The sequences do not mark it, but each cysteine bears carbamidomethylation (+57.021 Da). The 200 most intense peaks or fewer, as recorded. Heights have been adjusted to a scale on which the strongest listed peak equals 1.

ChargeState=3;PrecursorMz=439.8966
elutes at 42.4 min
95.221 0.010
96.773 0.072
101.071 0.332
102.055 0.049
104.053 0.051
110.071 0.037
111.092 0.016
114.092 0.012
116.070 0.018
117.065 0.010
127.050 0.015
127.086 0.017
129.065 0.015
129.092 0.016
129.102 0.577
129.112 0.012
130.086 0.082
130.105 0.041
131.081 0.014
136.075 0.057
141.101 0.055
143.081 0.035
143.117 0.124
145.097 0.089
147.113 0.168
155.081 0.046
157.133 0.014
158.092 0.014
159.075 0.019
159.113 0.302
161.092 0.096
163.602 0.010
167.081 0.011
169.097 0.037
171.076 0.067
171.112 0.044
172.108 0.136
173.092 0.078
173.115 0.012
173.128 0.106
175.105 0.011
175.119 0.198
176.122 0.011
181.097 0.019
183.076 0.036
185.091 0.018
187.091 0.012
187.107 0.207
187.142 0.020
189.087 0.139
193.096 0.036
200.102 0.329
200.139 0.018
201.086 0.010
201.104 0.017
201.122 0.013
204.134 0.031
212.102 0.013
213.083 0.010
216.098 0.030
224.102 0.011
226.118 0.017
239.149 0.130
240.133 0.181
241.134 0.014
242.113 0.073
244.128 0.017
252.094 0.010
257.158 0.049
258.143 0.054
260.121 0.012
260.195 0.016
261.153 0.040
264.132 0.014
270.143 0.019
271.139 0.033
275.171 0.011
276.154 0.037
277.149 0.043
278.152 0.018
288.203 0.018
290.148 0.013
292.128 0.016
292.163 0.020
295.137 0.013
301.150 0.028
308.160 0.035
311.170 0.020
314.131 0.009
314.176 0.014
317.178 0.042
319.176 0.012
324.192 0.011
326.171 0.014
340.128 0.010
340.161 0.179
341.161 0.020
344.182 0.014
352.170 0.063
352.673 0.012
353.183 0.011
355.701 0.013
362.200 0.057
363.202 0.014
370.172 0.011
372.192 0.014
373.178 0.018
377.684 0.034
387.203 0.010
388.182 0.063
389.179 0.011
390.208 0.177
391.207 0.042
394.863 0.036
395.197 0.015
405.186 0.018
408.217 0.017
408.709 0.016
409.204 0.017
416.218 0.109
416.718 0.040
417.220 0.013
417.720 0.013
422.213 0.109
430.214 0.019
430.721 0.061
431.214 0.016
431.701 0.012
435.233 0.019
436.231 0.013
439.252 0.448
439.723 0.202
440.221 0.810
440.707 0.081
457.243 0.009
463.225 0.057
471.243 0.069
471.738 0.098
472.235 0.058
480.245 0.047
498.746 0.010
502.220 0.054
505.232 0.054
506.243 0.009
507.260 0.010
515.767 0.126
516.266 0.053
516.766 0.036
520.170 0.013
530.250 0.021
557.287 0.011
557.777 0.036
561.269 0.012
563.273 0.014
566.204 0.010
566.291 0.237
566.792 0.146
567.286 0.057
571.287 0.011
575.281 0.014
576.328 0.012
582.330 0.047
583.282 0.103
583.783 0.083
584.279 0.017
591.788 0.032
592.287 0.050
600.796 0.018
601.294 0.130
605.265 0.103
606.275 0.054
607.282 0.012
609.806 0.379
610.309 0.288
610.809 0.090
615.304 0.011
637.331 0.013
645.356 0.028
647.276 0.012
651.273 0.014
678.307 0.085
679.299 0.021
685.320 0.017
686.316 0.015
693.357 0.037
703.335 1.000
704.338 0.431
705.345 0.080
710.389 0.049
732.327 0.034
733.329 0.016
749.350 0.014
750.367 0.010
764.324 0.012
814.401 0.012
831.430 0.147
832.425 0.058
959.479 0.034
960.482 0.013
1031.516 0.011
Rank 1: VSTAQKPTDSQR
P(correct): 99%
Not ruled out: n/a
Error: -0.4 ppm | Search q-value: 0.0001 | Stretches of unproven order: P7-T8, S10-Q11
Identified fragments: 703.335 y6 | 704.338 y6 iso1 | 609.806 y11++ | 101.071 imm Q | 200.102 int AQ | 159.113 a2 | 610.309 y11++ iso1 | 566.291 y10++ | 187.107 b2 | 175.119 y1 | 390.208 y3 | 831.430 y7 | 566.792 y10++ iso1 | 189.087 int ST | 172.108 int AQ-CO | 601.294 y11-NH3++ | 515.767 y9++ | 416.218 y7++ | 471.738 y8-NH3++ | 161.092 int ST-CO | 610.809 y11++ iso2 | 145.097 int TA-CO | 705.345 y6 iso2 | 173.092 int TA | 471.243 y8-H2O++ | 171.076 int ST-H2O | 352.170 y6++ | 388.182 int STAQ | 505.232 y4 | 516.266 y9++ iso1 | 257.158 int QK | 480.245 y8++ | 155.081 int TA-H2O | 391.207 y3 iso1 | 416.718 y7++ iso1 | 169.097 b2-H2O | 516.766 y9++ iso2 | 557.777 y10-NH3++ | 959.479 y8 | 216.098 int SQ | 301.150 int TAQ | 270.143 b3-H2O | 373.178 y3-NH3 | 600.796 y11-H2O++ | 201.104 int AQ iso1 | 685.320 y6-H2O | 158.092 y1-NH3 | 563.273 b11-H2O++ | 344.182 y9+++ | 417.220 y7++ iso2 | 960.482 y8 iso1 | 417.720 y7++ iso3 | 814.401 y7-NH3 | 129.112 imm R | 352.673 y6++ iso1 | 176.122 y1 iso1 | 557.287 y10-H2O++ | 314.131 int PTD

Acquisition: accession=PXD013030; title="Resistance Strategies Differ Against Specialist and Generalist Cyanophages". Enzyme used for proteolysis: trypsin. Measured on Q Exactive (HCD).